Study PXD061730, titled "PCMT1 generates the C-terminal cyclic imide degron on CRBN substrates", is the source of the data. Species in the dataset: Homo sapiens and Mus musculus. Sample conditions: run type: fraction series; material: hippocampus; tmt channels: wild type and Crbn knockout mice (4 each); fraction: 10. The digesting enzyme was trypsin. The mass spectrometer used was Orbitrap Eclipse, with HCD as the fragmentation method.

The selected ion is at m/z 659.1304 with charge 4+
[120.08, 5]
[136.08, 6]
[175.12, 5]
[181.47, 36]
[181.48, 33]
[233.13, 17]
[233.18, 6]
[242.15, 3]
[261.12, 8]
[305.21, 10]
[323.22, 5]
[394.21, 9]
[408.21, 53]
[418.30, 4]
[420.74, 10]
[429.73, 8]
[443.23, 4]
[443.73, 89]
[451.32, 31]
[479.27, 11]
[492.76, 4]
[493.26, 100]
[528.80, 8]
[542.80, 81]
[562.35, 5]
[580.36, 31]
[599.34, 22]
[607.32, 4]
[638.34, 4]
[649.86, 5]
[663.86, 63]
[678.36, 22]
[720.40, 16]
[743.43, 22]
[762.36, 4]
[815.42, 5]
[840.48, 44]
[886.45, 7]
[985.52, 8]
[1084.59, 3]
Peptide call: [+304.2071]-NMGAHAVVLELLQIPYEK[+304.2071]
P(correct): 99%
Other contenders: none
Calculated monoisotopic mass: 2632.4908 Da
Intensity explained: 82%
Bonds covered: 13 of 17
Peak labels:
y1 +K[+304.2071]	451.32
y2 +E	580.36
y3 +Y	743.43
y4 +P	840.48
y4^2+	420.74
b3 +[+304.2071]-NMG	607.32
b4 +A	678.36
b5 +H	815.42
b5^2+	408.21
b6 +A	886.45
b6^2+	443.73
b7 +V	985.52
b7^2+	493.26
b8 +V	1084.59
b8^2+	542.80
b9^2+ +L	599.34
b10^2+ +E	663.86
b11^2+ +L	720.40
y2-H2O	562.35
int PY-CO	233.13
int LQ	242.15
int PY	261.12
imm Y	136.08
intact tag	305.21